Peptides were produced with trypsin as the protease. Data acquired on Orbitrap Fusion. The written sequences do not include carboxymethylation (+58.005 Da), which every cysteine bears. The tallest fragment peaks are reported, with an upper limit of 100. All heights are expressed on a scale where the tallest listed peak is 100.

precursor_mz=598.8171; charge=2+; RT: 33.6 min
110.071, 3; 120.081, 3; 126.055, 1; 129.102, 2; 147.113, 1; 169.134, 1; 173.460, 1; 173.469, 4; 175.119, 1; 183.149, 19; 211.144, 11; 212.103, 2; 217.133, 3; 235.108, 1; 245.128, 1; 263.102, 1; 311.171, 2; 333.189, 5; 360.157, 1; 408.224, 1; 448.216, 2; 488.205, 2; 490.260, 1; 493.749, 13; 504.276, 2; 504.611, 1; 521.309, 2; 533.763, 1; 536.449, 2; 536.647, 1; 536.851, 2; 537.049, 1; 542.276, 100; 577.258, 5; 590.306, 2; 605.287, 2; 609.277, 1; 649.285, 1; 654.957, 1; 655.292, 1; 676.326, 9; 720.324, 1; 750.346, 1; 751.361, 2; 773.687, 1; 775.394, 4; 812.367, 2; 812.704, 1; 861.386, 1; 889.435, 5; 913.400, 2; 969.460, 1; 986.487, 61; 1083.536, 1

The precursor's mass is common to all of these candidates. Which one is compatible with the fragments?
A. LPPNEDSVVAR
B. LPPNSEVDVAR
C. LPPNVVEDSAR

Answer: C

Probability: 99%
Assignments: {"y1": 175.12, "a2": 183.15, "b2": 211.14, "int. PN": 212.10, "int. PNV": 311.17, "y3": 333.19, "int. PPNV": 408.22, "y4": 448.22, "y9++": 493.75, "b5": 521.31, "y10-NH3++": 533.76, "y10++": 542.28, "y5": 577.26, "precursor-NH3++": 590.31, "y6": 676.33, "y7": 775.39, "y8": 889.44, "y9-NH3": 969.46, "y9": 986.49, "y10": 1083.54}